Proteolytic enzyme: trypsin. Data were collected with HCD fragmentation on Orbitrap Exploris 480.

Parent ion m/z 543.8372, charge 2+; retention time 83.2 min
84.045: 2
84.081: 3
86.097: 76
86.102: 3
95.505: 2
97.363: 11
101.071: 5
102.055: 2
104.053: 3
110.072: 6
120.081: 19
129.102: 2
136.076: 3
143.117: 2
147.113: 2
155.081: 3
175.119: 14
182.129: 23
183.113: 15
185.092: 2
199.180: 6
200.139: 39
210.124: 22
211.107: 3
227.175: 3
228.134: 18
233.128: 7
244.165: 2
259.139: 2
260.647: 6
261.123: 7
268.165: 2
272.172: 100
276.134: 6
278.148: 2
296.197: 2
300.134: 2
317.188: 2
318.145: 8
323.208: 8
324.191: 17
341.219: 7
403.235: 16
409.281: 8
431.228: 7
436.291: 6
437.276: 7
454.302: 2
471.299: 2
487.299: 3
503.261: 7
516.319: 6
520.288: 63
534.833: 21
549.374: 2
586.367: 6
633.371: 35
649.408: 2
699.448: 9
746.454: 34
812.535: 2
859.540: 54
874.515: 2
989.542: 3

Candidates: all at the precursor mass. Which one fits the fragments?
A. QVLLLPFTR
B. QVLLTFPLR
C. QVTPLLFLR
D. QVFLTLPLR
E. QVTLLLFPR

The answer is A. For the b and y ions, the match counts are 10 for A, 8 for B, 3 for C, 3 for D and 5 for E.

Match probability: 99%
Assigned peaks: immonium Q-NH3 (84.045), immonium L/I (86.097), a1 (101.071), immonium F (120.081), y1 (175.119), int(LL-CO) (199.180), a2 (200.139), b2-H2O (210.124), b2-NH3 (211.107), int(LL) (227.175), b2 (228.134), y2-NH3 (259.139), y4++ (260.647), y5++ (317.188), b3-H2O (323.208), b3-NH3 (324.191), b3 (341.219), b4-H2O (436.291), b4-NH3 (437.276), b4 (454.302), y8-NH3++ (471.299), y4-NH3 (503.261), y4 (520.288), prec-H2O++ (534.833), b5-H2O (549.374), y5 (633.371), y6 (746.454), y7 (859.540)